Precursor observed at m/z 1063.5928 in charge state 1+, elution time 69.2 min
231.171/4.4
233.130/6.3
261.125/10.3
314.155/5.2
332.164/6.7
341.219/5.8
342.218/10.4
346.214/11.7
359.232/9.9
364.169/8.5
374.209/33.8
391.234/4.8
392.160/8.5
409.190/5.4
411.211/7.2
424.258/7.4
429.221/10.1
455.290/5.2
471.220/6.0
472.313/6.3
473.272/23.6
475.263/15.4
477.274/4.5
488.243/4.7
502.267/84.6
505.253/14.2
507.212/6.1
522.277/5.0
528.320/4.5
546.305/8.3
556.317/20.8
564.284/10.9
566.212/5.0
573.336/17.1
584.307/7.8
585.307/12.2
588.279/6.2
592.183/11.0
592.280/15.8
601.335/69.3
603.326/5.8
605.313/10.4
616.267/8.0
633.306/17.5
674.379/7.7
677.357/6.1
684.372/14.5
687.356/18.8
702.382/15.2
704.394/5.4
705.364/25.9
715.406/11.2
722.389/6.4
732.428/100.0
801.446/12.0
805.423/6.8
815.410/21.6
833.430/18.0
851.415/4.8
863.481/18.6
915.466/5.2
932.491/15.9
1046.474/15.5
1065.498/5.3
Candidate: TVMPYLQVL [99%]
Modifications: none
Share of listed intensity explained: 60%
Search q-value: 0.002
Organism: Homo sapiens
Precursor neutral mass: 1062.586 Da
Assignments: y2 (231.171); b3 (332.164); y3-H2O (341.219); y3 (359.232); internal-PYL (374.209); internal-MPY (392.160); b4-H2O (411.211); b4 (429.221); y4-NH3 (455.290); y4 (472.313); internal-PYLQ (502.267); internal-MPYL (505.253); a5 (564.284); b5 (592.280); internal-PYLQV (601.335); b6-H2O (687.356); b6 (705.364); y6-NH3 (715.406); y6 (732.428); a7 (805.423); b7-H2O (815.410); b7 (833.430); y7 (863.481); b8-NH3 (915.466); b8 (932.491)

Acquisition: Biological source: Homo sapiens. Conditions of this sample: material: pancreatic islets; clinical group: non-diabetic donor; treatment: none (untreated); extract: HLA class I-bound peptides (W6/32 immunoprecipitation). Protease treatment was omitted before the peptides were measured. The instrument was timsTOF SCP.